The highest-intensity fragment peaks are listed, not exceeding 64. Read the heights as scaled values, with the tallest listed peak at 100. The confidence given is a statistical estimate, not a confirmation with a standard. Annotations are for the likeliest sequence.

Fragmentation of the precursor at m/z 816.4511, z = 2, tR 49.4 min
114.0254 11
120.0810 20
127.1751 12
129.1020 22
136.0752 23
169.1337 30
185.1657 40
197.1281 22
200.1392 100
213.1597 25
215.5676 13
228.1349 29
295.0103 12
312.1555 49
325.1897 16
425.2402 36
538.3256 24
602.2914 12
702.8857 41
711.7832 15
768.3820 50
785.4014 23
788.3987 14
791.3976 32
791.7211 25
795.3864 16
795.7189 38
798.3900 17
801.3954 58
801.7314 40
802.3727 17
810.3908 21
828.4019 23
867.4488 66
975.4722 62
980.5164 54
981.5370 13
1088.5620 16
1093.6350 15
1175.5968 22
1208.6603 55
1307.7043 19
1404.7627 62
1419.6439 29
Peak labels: 768.3820 [y6], 867.4488 [y7], 980.5164 [y8], 1093.6350 [y9], 1208.6603 [y10], 1307.7043 [y11], 1404.7627 [y12], 702.8857 [y12 2+], 228.1349 [b2], 325.1897 [b3], 129.1020 [y1-H2O], 200.1392 [a2], 312.1555 [internal PVD], 425.2402 [internal LPVD], 538.3256 [internal PVDLL], 136.0752 [immonium Y]
Top hit: NLPVDLLVYDLETK
Conf.: very strong
Other possibilities: nothing close
Calculated monoisotopic mass: 1630.8818 Da | Precursor mass error: +3.6 ppm | Share of listed intensity explained: 49% | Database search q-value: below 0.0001 | Observed mass: 1630.888 Da

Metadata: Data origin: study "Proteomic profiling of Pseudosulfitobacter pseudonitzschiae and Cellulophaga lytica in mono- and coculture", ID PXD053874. Species listed for the study: Cellulophaga lytica and Pseudosulfitobacter pseudonitzschiae. Conditions of this sample: material: cells from agar colonies; medium: RMAR agar (1.2% agar). Digestion was done with trypsin. Mass spectrometer: Orbitrap Exploris 480. Fragmentation method: HCD.